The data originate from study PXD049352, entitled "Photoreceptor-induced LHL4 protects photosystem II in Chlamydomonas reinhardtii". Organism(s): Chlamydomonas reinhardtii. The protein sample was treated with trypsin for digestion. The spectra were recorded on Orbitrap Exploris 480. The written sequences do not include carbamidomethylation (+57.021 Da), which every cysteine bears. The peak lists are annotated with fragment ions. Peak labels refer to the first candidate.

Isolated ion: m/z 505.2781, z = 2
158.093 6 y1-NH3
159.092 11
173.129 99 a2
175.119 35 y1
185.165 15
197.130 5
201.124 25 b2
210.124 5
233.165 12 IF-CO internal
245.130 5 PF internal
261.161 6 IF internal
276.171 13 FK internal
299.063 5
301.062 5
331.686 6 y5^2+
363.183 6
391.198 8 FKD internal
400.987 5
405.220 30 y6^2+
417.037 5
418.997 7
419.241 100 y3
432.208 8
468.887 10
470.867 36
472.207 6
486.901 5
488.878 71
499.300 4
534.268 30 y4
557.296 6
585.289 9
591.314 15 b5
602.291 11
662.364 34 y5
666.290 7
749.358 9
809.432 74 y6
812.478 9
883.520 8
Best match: SIFKDPFR, 99%
Modified residues: none; Chemical formula: C48H72N12O12; Share of listed intensity explained: 65%; Order not shown by the fragments: S1-I2, P6-F7